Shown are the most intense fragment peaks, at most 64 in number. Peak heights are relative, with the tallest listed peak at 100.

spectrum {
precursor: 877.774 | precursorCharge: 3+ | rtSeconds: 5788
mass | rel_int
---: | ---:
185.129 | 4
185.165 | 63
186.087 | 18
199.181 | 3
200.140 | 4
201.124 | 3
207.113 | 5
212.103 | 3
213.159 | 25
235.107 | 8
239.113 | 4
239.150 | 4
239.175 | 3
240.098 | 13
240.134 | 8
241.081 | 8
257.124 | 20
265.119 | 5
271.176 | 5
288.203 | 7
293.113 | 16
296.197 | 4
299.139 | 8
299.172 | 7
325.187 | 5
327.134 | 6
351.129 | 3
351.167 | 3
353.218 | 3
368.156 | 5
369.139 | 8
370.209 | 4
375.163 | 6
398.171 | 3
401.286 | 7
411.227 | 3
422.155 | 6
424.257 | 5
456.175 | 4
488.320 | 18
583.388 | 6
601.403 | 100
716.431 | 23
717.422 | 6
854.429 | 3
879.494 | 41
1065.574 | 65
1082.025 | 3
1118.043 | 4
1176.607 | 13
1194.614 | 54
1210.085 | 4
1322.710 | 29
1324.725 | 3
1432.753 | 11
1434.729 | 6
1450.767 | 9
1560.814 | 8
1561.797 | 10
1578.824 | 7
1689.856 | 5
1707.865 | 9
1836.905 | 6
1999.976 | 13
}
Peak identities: 288.203 (y2 +IR) | 401.286 (y3 +L) | 488.320 (y4 +S) | 601.403 (y5 +L) | 716.431 (y6 +D) | 879.494 (y7 +Y) | 1065.574 (y8 +W) | 1194.614 (y9 +E) | 1322.710 (y10 +K) | 1450.767 (y11 +Q) | 1578.824 (y12 +Q) | 1707.865 (y13 +E) | 854.429 (y13++) | 1836.905 (y14 +E) | 1999.976 (y15 +Y) | 1082.025 (y16++ +Y) | 1210.085 (y19++ +GQA) | 213.159 (b2 +VL) | 271.176 (y2-NH3) | 583.388 (y5-H2O) | 1176.607 (y9-H2O) | 1432.753 (y11-H2O) | 1560.814 (y12-H2O) | 1561.797 (y12-NH3) | 1689.856 (y13-H2O) | 185.165 (a2) | 186.087 (internal GQ) | 201.124 (internal LS) | 207.113 (internal AY-CO) | 235.107 (internal AY) | 257.124 (internal QQ) | 265.119 (internal YE-CO) | 293.113 (internal YE) | 299.139 (internal YY-CO) | 299.172 (internal LGQ) | 327.134 (internal YY) | 370.209 (internal LGQA) | 398.171 (internal AYY) | 422.155 (internal YEE) | 456.175 (internal YYE)
ID: VLGQAYYEEQQKEWYDLSLIR
Confidence in the match: 99%
Alternatives: none close
Modifications: none
Calculated monoisotopic mass: 2630.3017 Da
Matched intensity: 85%
Backbone bonds with an ion: 16 of 20
Source protein: Tetratricopeptide (TPR) repeat family protein (BG04_2590, A0A0B6A8Q8)
Location: 28-48
Stretches of unproven order: V1-L2, G3-A5, I20-R21

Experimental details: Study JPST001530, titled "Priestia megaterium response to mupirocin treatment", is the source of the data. Sample organism: Priestia megaterium NBRC 15308 = ATCC 14581. Protein digestion was performed with trypsin. Spectra from Q Exactive.